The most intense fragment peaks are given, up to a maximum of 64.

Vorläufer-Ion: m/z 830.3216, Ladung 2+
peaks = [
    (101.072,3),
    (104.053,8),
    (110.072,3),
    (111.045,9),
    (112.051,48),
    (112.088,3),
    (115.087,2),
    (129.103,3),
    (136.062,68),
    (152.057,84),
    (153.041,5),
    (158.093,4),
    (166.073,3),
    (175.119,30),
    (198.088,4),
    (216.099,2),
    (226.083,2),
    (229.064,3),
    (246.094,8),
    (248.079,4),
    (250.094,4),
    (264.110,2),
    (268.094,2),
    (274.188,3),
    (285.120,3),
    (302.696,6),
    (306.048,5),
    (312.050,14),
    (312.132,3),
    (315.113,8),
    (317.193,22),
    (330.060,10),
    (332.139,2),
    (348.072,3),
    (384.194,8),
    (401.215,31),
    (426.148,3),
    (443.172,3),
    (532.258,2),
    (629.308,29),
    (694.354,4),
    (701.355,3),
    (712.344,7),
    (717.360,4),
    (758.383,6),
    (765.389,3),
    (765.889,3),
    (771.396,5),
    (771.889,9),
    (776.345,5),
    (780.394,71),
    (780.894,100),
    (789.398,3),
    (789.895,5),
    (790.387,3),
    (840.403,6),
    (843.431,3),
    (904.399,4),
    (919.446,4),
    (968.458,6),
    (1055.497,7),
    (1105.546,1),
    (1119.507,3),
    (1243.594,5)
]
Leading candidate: MNS[+79.9663]QSQQM[+15.9949]PMPER
Probability correct: 60%
Runners-up: MNSQS[+79.9663]QQM[+15.9949]PMPER, probability 35%
These differ only in where the modification sits.
Organism: Neurospora crassa
Neutral mass: 1658.629 Da
Annotation (best match):
y3: 401.215
y1: 175.119
y5: 629.308
b3-H3PO4: 315.113
b2: 246.094
imm. M: 104.053
y3-NH3: 384.194
y6-CH4SO: 712.344
y9-CH4SO: 1055.497
y7-CH4SO: 840.403
y8-CH4SO: 968.458
y6: 776.345
y1-NH3: 158.093
y7: 904.399
imm. Q: 101.072
b2-NH3: 229.064
imm. R-NH3: 112.088
y9: 1119.507
b4-H3PO4: 443.172
y4: 532.258

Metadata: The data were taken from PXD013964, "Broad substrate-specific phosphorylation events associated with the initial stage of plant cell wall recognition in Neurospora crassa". The origin of the sample is Neurospora crassa. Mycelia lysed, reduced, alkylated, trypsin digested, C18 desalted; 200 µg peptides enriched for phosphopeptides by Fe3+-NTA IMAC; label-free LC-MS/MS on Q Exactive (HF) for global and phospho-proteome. Sample details: strain: FGSC 2489; genotype: wild type; medium: Vogel's salts, pre-grown on 2% sucrose; treatment: glucomannodextrins; dose: 2 mM; time: 2 minute; extract: IMAC phosphopeptide enrichment. Enzyme: trypsin.